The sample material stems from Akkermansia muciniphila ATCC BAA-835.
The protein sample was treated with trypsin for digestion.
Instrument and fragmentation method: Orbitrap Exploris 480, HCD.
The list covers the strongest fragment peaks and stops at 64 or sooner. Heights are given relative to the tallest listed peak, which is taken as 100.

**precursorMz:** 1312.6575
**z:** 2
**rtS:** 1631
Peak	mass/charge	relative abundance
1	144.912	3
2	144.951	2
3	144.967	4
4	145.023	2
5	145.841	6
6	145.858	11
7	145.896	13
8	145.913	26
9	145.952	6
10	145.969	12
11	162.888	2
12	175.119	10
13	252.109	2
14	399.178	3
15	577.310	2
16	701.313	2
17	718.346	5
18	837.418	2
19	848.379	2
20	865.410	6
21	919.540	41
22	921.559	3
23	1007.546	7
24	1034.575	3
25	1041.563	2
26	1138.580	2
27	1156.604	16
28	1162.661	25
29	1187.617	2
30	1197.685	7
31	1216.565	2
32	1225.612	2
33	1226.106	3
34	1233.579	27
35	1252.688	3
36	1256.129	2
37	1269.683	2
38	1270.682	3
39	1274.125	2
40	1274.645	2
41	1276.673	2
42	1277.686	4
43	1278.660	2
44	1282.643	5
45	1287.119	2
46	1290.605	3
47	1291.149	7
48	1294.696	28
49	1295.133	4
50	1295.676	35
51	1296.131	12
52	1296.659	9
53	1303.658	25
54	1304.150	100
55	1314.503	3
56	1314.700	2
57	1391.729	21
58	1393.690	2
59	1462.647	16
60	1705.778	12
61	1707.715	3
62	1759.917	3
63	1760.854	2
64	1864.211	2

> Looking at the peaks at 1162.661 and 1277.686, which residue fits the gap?
The peaks are 115.025 apart, matching aspartate (D) with residue mass 115.027.

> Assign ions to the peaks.
175.119 -> y1 +R, 577.310 -> y5, 919.540 -> y8 +KTL, 1034.575 -> y9 +D, 1162.661 -> y10 +K, 1277.686 -> y11 +D, 1391.729 -> y12 +N, 1759.917 -> y16, 252.109 -> b2 +NH, 399.178 -> b3 +F, 718.346 -> b5 +YR, 865.410 -> b6 +F, 1233.579 -> b10, 1462.647 -> b12 +ND, 1705.778 -> b14 +KD, 1225.612 -> b21^2, 701.313 -> b5-NH3, 848.379 -> b6-NH3, 1216.565 -> b10-NH3, 837.418 -> a6, 1303.658 -> prec-H2O^2, 1304.150 -> prec-NH3^2, 1226.106 -> b21^2 13C

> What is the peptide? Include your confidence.
NHFYRFPGVDNDKDKTLSAMLR
Probability correct: 99%
Alternative assignments: nothing close

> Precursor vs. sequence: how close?
+1.5 ppm, based on a calculated m/z of 1312.6555.